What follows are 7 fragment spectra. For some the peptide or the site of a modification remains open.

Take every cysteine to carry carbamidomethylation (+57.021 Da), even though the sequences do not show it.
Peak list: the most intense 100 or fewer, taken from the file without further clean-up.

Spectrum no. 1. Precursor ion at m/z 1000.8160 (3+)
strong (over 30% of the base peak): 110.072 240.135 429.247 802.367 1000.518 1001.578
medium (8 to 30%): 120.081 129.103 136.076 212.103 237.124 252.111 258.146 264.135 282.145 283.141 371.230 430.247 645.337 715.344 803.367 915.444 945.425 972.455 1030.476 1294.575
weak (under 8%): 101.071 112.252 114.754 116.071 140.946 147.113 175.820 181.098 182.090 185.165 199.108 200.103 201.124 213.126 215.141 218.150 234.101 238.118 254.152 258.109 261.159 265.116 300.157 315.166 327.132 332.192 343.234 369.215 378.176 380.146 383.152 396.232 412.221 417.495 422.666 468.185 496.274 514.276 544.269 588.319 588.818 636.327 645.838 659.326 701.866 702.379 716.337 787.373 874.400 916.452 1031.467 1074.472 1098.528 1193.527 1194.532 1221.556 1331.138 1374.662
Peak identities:
y5+	659.326
y7+ +GA	787.373
y8+ +S	874.400
y9+ +A	945.425
y10+ +E	1074.472
y23++	1331.138
y24++ +S	1374.662
b3+ +GGH	252.111
b5+ +SE	468.185
b11++	588.319
b12++ +N	645.337
b13++ +I	701.866
y3-NH3+	378.176
b3-H2O+	234.101
b12-H2O++	636.327
b20-NH3++	1098.528
H immonium	110.072
Y immonium	136.076
b11++ 13C	588.818
b12++ 13C	645.838
Ranking:
1) GGHSELLDRPINIVTCYEASGAYTYGR at M+1 [very likely, 90%]

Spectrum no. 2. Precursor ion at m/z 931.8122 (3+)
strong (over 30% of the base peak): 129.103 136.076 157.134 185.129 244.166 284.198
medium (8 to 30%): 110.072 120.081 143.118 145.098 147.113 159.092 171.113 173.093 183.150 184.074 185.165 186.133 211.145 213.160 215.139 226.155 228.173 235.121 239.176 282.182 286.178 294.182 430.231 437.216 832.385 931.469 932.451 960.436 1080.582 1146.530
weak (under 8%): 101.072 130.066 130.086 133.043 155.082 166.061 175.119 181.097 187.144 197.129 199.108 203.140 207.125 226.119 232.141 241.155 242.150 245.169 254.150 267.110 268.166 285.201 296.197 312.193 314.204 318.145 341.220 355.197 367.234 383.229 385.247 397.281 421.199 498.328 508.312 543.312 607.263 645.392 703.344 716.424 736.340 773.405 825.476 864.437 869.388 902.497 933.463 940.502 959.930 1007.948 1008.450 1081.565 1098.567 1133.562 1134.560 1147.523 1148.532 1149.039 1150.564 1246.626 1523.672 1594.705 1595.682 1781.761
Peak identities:
y1+ +K	147.113
y2+ +P	244.166
y4+ +GE	430.231
y5+ +L	543.312
y6+ +C	703.344
y7+ +E	832.385
y8+ +Q	960.436
y9+ +W	1146.530
y12+ +DYV	1523.672
y13+ +A	1594.705
y16++ +PHW	1007.948
b2+ +AL	185.129
b3+ +V	284.198
b4+ +I	397.281
b5+ +T	498.328
y1-H2O+	129.103
y1-NH3+	130.086
y2-H2O+	226.155
y3-H2O+	355.197
y21-H2O++	1246.626
a2+	157.134
LG-CO internal	143.118
LG internal	171.113
TP-H2O internal	181.097
PI-CO internal	183.150
LV-CO internal	185.165
IT-CO internal	187.144
IT-H2O internal	197.129
TP internal	199.108
PH-CO internal	207.125
PI internal	211.145
LV internal	213.160
IT internal	215.139
PH internal	235.121
PIA internal	282.182
ITP-H2O internal	294.182
ITP internal	312.193
TPIA internal	383.229
PHW internal	421.199
PHWAD internal	607.263
Q immonium	101.072
H immonium	110.072
C(cam) immonium	133.043
Y immonium	136.076
W immonium	159.092
b2+ 13C	186.133
y2+ 13C	245.169
b3+ 13C	285.201
y16++ 13C	1008.450
Ranking:
1) ALVITPIAPHWADYVWQECLGEPK [near certain, 99%]

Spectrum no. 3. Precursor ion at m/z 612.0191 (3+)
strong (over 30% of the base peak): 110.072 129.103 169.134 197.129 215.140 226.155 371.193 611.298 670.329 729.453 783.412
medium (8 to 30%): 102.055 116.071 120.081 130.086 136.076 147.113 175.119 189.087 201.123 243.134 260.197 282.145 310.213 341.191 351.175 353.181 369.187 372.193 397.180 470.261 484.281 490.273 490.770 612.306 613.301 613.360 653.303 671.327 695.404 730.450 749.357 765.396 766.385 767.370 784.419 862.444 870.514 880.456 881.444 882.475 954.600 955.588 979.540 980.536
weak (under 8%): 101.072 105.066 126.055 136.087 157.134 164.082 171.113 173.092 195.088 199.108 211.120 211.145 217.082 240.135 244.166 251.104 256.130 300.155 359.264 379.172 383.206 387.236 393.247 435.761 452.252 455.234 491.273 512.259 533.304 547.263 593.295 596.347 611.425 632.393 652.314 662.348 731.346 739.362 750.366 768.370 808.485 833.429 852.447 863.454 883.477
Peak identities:
y1+ +K	147.113
y2+ +L	260.197
y3+ +V	359.264
y6+ +TTA	632.393
y7+ +P	729.453
y9+ +PK	954.600
b4+	397.180
b8+	767.370
b9+ +I	880.456
y1-H2O+	129.103
y1-NH3+	130.086
b4-H2O+	379.172
b8-H2O+	749.357
b9-H2O+	862.444
a4+	369.187
PTT-H2O internal	282.145
PTT internal	300.155
PTTA internal	371.193
PTTAV internal	470.261
H immonium	110.072
PTTA internal 13C	372.193
y7+ 13C	730.450
b8-H2O+ 13C	750.366
b8+ 13C	768.370
b9-H2O+ 13C	863.454
Ranking:
1) ASTHPTTAIPKPTTAVLK [near certain, 99%]

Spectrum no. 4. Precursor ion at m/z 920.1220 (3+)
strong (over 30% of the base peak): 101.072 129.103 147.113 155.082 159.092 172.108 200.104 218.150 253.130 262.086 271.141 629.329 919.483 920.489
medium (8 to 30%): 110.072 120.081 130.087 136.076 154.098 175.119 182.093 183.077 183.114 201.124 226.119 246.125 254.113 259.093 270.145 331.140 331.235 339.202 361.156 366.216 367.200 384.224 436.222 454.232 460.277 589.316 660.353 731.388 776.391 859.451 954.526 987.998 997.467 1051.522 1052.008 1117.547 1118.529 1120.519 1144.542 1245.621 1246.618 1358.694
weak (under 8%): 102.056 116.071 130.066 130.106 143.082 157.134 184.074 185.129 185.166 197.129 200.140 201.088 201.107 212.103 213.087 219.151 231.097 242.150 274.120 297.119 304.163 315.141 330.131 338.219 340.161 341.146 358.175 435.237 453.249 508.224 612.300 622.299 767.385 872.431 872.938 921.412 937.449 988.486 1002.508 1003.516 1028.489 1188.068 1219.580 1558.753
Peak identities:
y1+ +K	147.113
y2+ +A	218.150
y3+ +I	331.235
y4+ +E	460.277
y5+ +E	589.316
y6+ +A	660.353
y7+ +A	731.388
y8+ +Q	859.451
y9+ +E(me)	1002.508
y10+ +D	1117.547
y11+ +K	1245.621
y12+ +L	1358.694
y16++	872.431
y20++	1051.522
y21++ +W	1144.542
y22++ +S	1188.068
b2+ +QA	200.104
b3+ +A	271.141
b4+ +L	384.224
y1-H2O+	129.103
y1-NH3+	130.087
y2-H2O+	200.140
y2-NH3+	201.124
b2-H2O+	182.093
b2-NH3+	183.077
b3-H2O+	253.130
b3-NH3+	254.113
b4-H2O+	366.216
b4-NH3+	367.200
b5-H2O+	453.249
b5-NH3+	454.232
b8-H2O+	767.385
b10-H2O+	997.467
a1+	101.072
a2+	172.108
AA internal	143.082
AL-CO internal	157.134
AL internal	185.129
AE internal	201.088
TE-H2O internal	213.087
TE internal	231.097
SW-CO internal	246.125
DE(me) internal	259.093
SW internal	274.120
AEE internal	330.131
SWG internal	331.140
E immonium	102.056
W immonium	159.092
y1-H2O+ 13C	130.106
b2+ 13C	201.107
y2+ 13C	219.151
y16++ 13C	872.938
y9+ 13C	1003.516
y11+ 13C	1246.618
Ranking:
1) QAALSWGATEGQAELKDE(me)QAAEEIAK [likely, 75%]
2) QAALSWGATEGQAELKD(me)EQAAEEIAK [long shot, 15%]

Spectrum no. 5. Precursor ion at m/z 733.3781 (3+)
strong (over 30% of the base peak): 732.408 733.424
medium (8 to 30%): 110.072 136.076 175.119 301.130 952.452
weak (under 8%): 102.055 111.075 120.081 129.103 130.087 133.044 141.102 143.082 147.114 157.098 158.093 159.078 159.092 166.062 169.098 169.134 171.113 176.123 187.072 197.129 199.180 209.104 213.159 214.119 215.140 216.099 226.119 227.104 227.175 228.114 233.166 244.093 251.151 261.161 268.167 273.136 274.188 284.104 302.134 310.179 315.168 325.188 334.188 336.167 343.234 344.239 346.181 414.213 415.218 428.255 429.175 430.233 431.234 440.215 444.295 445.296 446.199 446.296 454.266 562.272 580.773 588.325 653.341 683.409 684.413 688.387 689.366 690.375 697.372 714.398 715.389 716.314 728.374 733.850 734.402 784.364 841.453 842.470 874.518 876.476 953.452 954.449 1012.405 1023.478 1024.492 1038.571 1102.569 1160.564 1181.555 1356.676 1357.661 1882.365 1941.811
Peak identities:
y1+ +R	175.119
y8+	784.364
y10+ +PA	952.452
y11+ +A	1023.478
y12+ +H	1160.564
y12++	580.773
y14+ +PV	1356.676
b2+ +YH	301.130
b3+ +L	414.213
b6+ +TNV	728.374
b7+ +I	841.453
y1-NH3+	158.093
a2+	273.136
AP-CO internal	141.102
TG internal	159.078
AP internal	169.098
PV-CO internal	169.134
PV internal	197.129
HA internal	209.104
VI internal	213.159
NV internal	214.119
LT internal	215.140
TN internal	216.099
HL internal	251.151
TNV internal	315.168
PVH internal	334.188
H immonium	110.072
Y immonium	136.076
H immonium 13C	111.075
y1+ 13C	176.123
b2+ 13C	302.134
b3+ 13C	415.218
y10+ 13C	953.452
y10+ 13C2	954.449
Ranking:
1) YHLTNVIPVHAPATGGSGYSR at M+1 [near certain, 99%]

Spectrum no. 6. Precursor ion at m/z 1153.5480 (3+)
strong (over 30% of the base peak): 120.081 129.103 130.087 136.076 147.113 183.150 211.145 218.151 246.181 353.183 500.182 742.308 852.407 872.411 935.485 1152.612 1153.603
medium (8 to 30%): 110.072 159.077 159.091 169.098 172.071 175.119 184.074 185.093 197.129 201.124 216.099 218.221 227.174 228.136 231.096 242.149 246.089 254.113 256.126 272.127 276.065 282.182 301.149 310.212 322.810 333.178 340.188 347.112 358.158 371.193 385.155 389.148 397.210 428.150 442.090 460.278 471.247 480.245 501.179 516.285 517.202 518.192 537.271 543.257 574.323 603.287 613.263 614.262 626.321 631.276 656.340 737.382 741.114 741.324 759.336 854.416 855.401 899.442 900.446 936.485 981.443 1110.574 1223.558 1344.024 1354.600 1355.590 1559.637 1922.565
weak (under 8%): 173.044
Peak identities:
y1+ +K	147.113
y2+ +V	246.181
y4+ +DV	460.278
y5+ +N	574.323
y6+ +Y	737.382
y7+ +D	852.407
y8+ +E	981.443
y10+ +NQ	1223.558
y11+ +M	1354.600
b2+ +QL	242.149
b4+ +CD	517.202
b6+ +LE	759.336
b7+ +L	872.411
y1-H2O+	129.103
y1-NH3+	130.087
y10-H2O++	603.287
b3-NH3+	385.155
b4-NH3+	500.182
b5-NH3+	613.263
b6-H2O+	741.324
b6-NH3+	742.308
b7-H2O+	854.416
b7-NH3+	855.401
NG internal	172.071
PL-CO internal	183.150
SP internal	185.093
PL internal	211.145
LI internal	227.174
LN internal	228.136
MN internal	246.089
CD internal	276.065
PLE internal	340.188
DLE internal	358.158
LCD internal	389.148
PLEG internal	397.210
DLEL internal	471.247
CDLE internal	518.192
F immonium	120.081
Y immonium	136.076
b5-NH3+ 13C	614.262
Ranking:
1) QLCDLELILNGGFSPLEGFMNQEDYNDVVK at M+1 [toss-up, 50%]
2) QLCDLELILN(deam)GGFSPLEGFMNQEDYNDVVK [long shot, 35%]

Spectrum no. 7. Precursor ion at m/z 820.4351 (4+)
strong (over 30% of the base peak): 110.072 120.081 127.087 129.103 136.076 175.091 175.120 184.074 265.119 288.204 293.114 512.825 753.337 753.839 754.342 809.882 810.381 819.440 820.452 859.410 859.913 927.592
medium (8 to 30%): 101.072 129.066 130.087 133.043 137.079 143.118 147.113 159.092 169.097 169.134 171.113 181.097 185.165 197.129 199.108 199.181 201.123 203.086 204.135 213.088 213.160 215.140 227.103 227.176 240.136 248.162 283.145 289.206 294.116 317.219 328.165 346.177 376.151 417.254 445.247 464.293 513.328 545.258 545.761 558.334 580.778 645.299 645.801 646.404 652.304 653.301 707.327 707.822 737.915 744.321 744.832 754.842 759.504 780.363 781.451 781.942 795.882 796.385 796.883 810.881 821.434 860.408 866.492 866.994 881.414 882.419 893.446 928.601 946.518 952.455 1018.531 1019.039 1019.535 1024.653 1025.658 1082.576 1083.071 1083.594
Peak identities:
y1+ +K	147.113
y2+ +T	248.162
y6+	646.404
y7+ +L	759.504
y9+ +PA	927.592
y9++	464.293
y10+ +P	1024.653
y10++	512.825
b2+ +AM	203.086
y1-H2O+	129.103
y1-NH3+	130.087
b9-NH3+	1018.531
b12-NH3++	653.301
a2+	175.091
F immonium	120.081
y10++ 13C	513.328
y9+ 13C	928.601
b9-NH3+ 13C	1019.535
y10+ 13C	1025.658
Ranking:
1) AMPTFVIFKN(deam)GDKADEFVGANPPALLATITK at M+1 [likely, 70%]
2) AMPTFVIFKNGDKADEFVGAN(deam)PPALLATITK at M+1 [long shot, 15%]
3) AMPTFVIFKNGDKADEFVGANPPALLATITK at M+2 [long shot, 5%]

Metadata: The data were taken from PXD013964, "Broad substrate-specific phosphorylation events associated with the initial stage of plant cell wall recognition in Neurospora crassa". The sample was prepared from Neurospora crassa. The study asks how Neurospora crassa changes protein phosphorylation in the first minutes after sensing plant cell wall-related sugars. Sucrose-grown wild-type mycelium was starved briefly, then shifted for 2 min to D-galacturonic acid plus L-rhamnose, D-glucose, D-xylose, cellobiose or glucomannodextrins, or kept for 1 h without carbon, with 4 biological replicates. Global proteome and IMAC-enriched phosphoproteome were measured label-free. The sample: strain: FGSC 2489; genotype: wild type; medium: Vogel's salts, pre-grown on 2% sucrose; treatment: cellobiose; dose: 0.5%; time: 2 minute. For digestion, trypsin was used. Spectra from Q Exactive.